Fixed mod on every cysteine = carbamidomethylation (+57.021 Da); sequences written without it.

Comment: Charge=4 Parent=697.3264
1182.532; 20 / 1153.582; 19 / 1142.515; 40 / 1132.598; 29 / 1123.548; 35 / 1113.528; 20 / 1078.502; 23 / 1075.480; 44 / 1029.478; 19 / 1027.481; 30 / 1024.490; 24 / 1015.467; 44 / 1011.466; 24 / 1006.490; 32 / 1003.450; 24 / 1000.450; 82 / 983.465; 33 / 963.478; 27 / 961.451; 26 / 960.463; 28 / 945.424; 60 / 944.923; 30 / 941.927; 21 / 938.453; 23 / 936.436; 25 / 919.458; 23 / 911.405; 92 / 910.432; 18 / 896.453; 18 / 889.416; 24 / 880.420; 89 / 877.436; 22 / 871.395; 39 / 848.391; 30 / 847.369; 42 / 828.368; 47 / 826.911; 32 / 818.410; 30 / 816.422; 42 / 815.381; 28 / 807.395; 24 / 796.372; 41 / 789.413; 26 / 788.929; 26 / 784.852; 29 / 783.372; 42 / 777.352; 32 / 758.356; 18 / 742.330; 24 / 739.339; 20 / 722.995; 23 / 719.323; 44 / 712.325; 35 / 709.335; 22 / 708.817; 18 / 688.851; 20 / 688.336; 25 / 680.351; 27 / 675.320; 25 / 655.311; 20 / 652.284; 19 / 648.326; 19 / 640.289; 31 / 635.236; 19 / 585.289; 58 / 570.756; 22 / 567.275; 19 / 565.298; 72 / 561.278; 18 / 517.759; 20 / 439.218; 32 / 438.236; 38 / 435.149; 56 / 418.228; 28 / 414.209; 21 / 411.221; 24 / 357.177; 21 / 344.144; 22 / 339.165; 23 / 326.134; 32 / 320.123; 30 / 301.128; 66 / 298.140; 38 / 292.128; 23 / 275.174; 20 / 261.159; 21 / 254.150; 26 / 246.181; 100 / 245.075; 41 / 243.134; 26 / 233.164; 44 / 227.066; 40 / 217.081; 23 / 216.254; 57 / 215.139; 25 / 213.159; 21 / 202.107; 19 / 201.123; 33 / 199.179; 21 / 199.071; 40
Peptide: EDVLYHFNLSTSTHDFPAM(ox)FGDVK, probability 99%
Modifications: oxidation on M19 | Formula: C126H180N30O40S | Theoretical neutral mass: 2785.2694 Da | Bond coverage: 17 of 23 | Species: Mus musculus | Precursor neutral mass: 2785.276 Da
Assignments:
m/z 246.181: y2
m/z 880.420: y8
m/z 1000.450: b8-18
m/z 565.298: y5
m/z 945.424: b16-17(2+)
m/z 828.368: y15(2+)
m/z 1015.467: y18(2+)
m/z 1075.480: y19-17(2+)
m/z 783.372: y7
m/z 816.422: y8-64
m/z 245.075: b2
m/z 796.372: y15-64(2+)
m/z 227.066: b2-18
m/z 1142.515: y10
m/z 871.395: b15-18(2+)
m/z 712.325: y6
m/z 983.465: y18-64(2+)
m/z 777.352: y20(3+)
m/z 439.218: b4-18
m/z 326.134: b3-18
m/z 640.289: y11(2+)
m/z 944.923: b16-18(2+)
m/z 1027.481: y9
m/z 320.123: int FGD
m/z 784.852: y14(2+)
m/z 418.228: y4
m/z 217.081: a2
m/z 722.995: y19(3+)
m/z 344.144: b3
m/z 941.927: y17(2+)
m/z 414.209: int LYH
m/z 1113.528: b9-18
m/z 739.339: b6-18
m/z 561.278: int LYHF

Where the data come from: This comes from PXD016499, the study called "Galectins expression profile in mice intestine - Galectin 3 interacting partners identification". The sample material stems from Mus musculus. Sample details: strain: C57BL/6; material: jejunum enterocytes. Proteolytic enzyme: trypsin. Fragmentation was carried out by HCD.